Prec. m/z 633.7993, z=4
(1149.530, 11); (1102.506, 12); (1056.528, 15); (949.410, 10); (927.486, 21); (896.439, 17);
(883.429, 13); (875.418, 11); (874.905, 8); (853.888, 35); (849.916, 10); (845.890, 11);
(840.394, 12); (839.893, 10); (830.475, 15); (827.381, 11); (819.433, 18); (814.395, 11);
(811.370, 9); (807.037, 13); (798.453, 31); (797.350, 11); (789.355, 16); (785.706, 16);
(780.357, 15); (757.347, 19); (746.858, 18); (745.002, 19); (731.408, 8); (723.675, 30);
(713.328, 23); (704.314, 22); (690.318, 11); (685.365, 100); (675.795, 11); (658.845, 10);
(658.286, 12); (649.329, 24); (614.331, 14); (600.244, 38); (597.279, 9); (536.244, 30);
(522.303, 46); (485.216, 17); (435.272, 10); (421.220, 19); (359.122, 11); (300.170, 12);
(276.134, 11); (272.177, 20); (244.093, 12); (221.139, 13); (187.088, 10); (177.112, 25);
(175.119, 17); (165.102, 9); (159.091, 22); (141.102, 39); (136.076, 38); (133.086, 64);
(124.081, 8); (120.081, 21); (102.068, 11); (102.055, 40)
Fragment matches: {"y1": 175.119, "y3": 485.216, "y4": 600.244, "y5": 713.328, "y7": 883.429, "y14 2+": 789.355, "y15 2+": 845.890, "b2": 300.170, "b5": 658.286, "y3-CH4SO": 421.220, "y4-CH4SO": 536.244, "y5-CH4SO": 649.329, "y7-CH4SO": 819.433, "y14-CH4SO 2+": 757.347, "y14-H2O 2+": 780.357, "a2": 272.177, "internal DQD": 359.122, "immonium Y": 136.076, "immonium W": 159.091}
Proposed peptide: LWDQDIAIAGTGQIEGLLDYM[Oxidation]R, carrying a calcium ion in place of two protons (+37.947 Da) at an undetermined site - 0.40

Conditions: Sample: Saccharomyces cerevisiae. The sample: material: mitochondria. Digestion of the proteins employed trypsin. Recorded on Orbitrap Exploris 480.